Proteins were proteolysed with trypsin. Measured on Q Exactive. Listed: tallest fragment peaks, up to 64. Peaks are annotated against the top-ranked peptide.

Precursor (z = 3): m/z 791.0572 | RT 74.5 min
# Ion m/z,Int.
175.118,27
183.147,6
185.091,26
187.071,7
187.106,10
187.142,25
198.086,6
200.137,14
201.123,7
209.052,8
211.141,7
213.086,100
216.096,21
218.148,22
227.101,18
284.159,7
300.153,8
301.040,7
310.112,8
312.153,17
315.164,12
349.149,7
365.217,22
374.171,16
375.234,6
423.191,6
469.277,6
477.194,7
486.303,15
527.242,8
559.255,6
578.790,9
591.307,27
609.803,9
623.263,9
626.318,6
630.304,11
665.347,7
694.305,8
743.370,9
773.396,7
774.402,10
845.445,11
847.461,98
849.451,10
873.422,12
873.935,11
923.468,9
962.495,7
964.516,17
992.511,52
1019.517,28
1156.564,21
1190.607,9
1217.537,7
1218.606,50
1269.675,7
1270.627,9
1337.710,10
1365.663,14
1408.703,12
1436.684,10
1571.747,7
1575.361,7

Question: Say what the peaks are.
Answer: y1 (175.12); a2 (185.09); VS internal (187.11); SQ-H2O internal (198.09); b2 (213.09); SQ internal (216.10); a3 (284.16); TPT internal (300.15); HGD internal (310.11); b3 (312.15); VSQ internal (315.16); FNS internal (349.15); y4-NH3 (469.28); DPYT internal (477.19); y4 (486.30); b5 (527.24); y10++ (578.79); b6 (626.32); b7 (773.40); y7 (847.46); y15++ (873.42); y8 (962.50); y9 (1019.52); y10 (1156.56); y11 (1269.68)

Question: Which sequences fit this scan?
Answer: PDVSQVFNSQIHGDPYTPTLR [secure]

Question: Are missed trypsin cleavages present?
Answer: No.

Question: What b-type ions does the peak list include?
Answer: b2, b3, b5, b6 and b7.